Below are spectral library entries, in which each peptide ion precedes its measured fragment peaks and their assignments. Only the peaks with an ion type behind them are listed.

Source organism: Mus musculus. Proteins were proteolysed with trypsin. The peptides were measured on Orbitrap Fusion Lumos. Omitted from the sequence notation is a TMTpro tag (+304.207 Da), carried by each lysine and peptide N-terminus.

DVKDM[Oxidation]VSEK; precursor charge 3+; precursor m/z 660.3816
305.214 0.57 = cleaved tag
420.241 0.49 = b1
451.320 0.60 = y1
491.315 0.17 = a2
580.364 0.36 = y2
607.339 0.23 = b5 2+
667.394 0.73 = y3
748.451 0.36 = y4-H2O
766.463 0.17 = y4
849.500 0.47 = y5-CH4SO
913.500 0.21 = y5
964.522 0.16 = y6-CH4SO
1066.638 1.00 = b4
1464.820 0.17 = b8-CH4SO
Probability correct: 99%

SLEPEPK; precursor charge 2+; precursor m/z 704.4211
305.213 0.15 = cleaved tag
364.251 0.04 = a1
392.246 0.26 = b1
451.319 0.10 = y1
477.334 0.04 = a2
487.319 0.04 = b2-H2O
505.329 0.16 = b2
548.372 1.00 = y2
606.377 0.12 = a3
634.372 0.60 = b3
677.411 0.04 = y3
695.412 0.04 = precursor-H2O 2+
731.424 0.04 = b4
774.467 0.60 = y4
832.469 0.05 = a5
860.467 0.33 = b5
885.498 0.06 = y5-H2O
903.507 0.05 = y5
1016.588 0.04 = y6
Probability correct: 99%

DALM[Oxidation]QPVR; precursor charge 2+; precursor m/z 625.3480
175.119 0.51 = y1
305.214 0.21 = cleaved tag
354.213 0.37 = y3-NH3
371.240 0.18 = y3
392.246 0.16 = a1
420.241 0.33 = b1
491.277 0.22 = b2
604.361 0.40 = b3
687.398 0.22 = b4-CH4SO
751.397 0.23 = b4
766.456 1.00 = y7-CH4SO
815.455 0.32 = b5-CH4SO
830.454 0.20 = y7
879.455 0.13 = b5
Probability correct: 99%

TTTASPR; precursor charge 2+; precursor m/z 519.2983
158.092 0.16 = y1-NH3
175.119 0.42 = y1
255.145 1.00 = y2-NH3
272.171 0.40 = y2
305.214 0.17 = cleaved tag
342.177 0.17 = y3-NH3
406.261 0.30 = b1
430.240 0.12 = y4
507.309 0.15 = b2
531.288 0.12 = y5
590.346 0.13 = b3-H2O
608.356 0.31 = b3
632.334 0.17 = y6
651.399 0.11 = a4
679.393 0.48 = b4
738.430 0.17 = a5
748.415 0.23 = b5-H2O
766.424 0.67 = b5
Probability correct: 99%

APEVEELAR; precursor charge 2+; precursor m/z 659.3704
158.092 0.09 = y1-NH3
175.119 0.53 = y1
227.102 0.11 = int. PE
229.118 0.05 = int. EV
229.130 0.10 = y2-NH3
246.156 0.07 = y2
259.092 0.06 = int. EE
305.214 0.22 = cleaved tag
326.171 0.15 = int. PEV
342.213 0.06 = y3-NH3
348.257 0.31 = a1
359.240 0.31 = y3
376.252 1.00 = b1
455.214 0.14 = int. PEVE
488.283 0.37 = y4
584.256 0.16 = int. PEVEE
602.347 0.37 = b3
617.325 0.06 = y5
697.340 0.08 = int. PEVEEL
701.415 0.33 = b4
716.394 0.38 = y6
830.457 0.38 = b5
925.462 0.08 = y8-NH3
931.503 0.05 = a6
942.488 0.98 = y8
959.499 0.41 = b6
1072.583 0.12 = b7
Probability correct: 99%

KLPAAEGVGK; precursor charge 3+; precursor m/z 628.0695
305.214 0.34 = cleaved tag
451.319 0.34 = y1
508.341 0.91 = y2
607.409 0.19 = y3
664.431 0.72 = y4
737.515 0.81 = b1
793.472 0.30 = y5
822.604 0.28 = a2
850.600 0.95 = b2
935.545 0.11 = y7
990.694 0.20 = a4
1018.688 0.41 = b4
1032.599 1.00 = y8
1089.724 0.30 = b5
1145.684 0.26 = y9
1190.774 0.14 = a6
1218.769 0.33 = b6
1275.789 0.50 = b7
1374.859 0.26 = b8
Probability correct: 99%